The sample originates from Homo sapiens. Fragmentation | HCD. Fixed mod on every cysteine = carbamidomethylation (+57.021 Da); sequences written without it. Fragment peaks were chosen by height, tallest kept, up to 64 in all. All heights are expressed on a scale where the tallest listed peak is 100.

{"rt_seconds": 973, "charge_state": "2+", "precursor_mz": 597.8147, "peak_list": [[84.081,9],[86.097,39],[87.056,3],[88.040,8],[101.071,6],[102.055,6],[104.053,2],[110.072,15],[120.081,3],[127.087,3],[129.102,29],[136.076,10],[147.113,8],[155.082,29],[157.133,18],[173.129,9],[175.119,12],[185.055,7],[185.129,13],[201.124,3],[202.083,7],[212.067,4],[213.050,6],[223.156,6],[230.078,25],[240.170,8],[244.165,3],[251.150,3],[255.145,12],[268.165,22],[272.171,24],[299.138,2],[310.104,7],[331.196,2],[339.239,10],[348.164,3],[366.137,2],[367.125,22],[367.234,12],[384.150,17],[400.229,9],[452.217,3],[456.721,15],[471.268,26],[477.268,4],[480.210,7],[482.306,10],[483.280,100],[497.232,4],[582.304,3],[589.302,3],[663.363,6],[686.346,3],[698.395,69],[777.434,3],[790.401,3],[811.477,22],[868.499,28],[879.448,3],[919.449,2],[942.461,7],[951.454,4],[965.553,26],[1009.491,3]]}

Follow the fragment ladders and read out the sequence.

The precursor is at m/z 597.8147, its charge is 2+, and its neutral mass is 1193.615 Da.

y ions: C-terminus first, starting mass water plus a proton (19.018):
y1 175.119: +156.101 = R
y2 272.171: +97.052 = P
y3 400.229: +128.058 = Q
y4 471.268: +71.039 = A
y6 698.395: +227.127 = perhaps A + R, or L/I + N, or Q + V (order unknown)
y7 811.477: +113.082 = L/I
y8 868.499: +57.022 = G
y9 965.553: +97.054 = P
Final y -> MH+: 229.07 = perhaps D + N (order unknown)

b ions: N-terminus first, starting mass one proton (1.007):
b2 230.078: +229.071 = perhaps D + N (order unknown)
b4 384.150: +154.072 = perhaps G + P (order unknown)
b5 497.232: +113.082 = L/I

Putting the steps together: <gap 229.071>PGL<gap 227.127>AQPR. This is not a full sequence. L stands for leucine or isoleucine, which have the same mass.

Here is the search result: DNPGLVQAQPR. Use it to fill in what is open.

229.071 = DN (calculated 229.070)
227.127 = VQ (calculated 227.127)
The whole peptide comes to 1193.615 Da, against 1193.615 measured.

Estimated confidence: very strong
Peak identities:
483.280: y(9)^2+
698.395: y(6)
86.097: imm. L/I
155.082: internal PG
868.499: y(8)
965.553: y(9)
471.268: y(4)
230.078: b(2)
272.171: y(2)
268.165: internal PGL
811.477: y(7)
367.125: b(4)-17
384.150: b(4)
367.234: internal PGLV
255.145: y(2)-17
175.119: y(1)
400.229: y(3)
88.040: a(1)
202.083: a(2)
310.104: b(3)-17
480.210: b(5)-17
213.050: b(2)-17
101.071: imm. Q
212.067: b(2)-18
497.232: b(5)
589.302: prec-17^2+
582.304: y(5)-17
87.056: imm. N
127.087: internal PG-28
299.138: a(3)
366.137: b(4)-18